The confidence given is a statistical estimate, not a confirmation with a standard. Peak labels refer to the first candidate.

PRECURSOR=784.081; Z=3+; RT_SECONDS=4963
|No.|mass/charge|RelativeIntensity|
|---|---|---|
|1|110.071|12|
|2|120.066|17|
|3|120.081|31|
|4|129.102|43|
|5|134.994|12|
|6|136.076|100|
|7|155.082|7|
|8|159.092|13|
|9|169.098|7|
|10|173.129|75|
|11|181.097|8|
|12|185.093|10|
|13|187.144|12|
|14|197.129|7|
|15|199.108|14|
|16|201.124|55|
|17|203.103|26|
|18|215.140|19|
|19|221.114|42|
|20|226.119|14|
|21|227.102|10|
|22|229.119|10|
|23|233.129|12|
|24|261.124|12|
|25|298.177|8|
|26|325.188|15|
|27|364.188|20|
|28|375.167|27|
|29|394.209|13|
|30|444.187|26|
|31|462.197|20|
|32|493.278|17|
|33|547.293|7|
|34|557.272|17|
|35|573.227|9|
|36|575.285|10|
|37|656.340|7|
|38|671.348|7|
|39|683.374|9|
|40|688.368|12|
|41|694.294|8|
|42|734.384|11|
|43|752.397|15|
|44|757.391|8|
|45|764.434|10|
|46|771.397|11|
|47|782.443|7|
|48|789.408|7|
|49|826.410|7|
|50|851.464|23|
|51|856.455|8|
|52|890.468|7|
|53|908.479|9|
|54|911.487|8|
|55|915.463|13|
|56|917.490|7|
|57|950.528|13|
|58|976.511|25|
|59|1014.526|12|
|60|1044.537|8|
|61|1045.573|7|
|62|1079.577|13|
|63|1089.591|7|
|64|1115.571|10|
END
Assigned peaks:
| m/z | ion |
|---|---|
| 120.066 | y(1) |
| 221.114 | y(2) |
| 908.479 | y(8) |
| 201.124 | b(2) |
| 364.188 | b(3) |
| 757.391 | b(7) |
| 856.455 | b(8) |
| 1044.537 | b(10) |
| 1115.571 | b(11) |
| 203.103 | y(2)-H2O |
| 890.468 | y(8)-H2O |
| 173.129 | a(2) |
| 325.188 | internal PQV |
| 375.167 | internal PYN |
| 394.209 | internal PAPQ |
| 462.197 | internal PYNS |
| 493.278 | internal PAPQV |
| 575.285 | internal PYNSI |
| 688.368 | internal PYNSIL |
| 136.076 | imm(Y) |
Sequence: SIYPAPQVSTAVVEPYNSILTT
Estimated probability: 90%
Modified residues: none
Matched intensity: 48%
Bonds covered: 9 of 21
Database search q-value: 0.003
Precursor neutral mass: 2349.221 Da

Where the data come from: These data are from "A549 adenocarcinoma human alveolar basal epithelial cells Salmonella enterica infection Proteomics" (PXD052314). The study covers Escherichia coli and Homo sapiens. Conditions of this sample: strain: A549; material: cells. Protease digestion: not performed. Instrument: Orbitrap Exploris 480; fragmentation: HCD.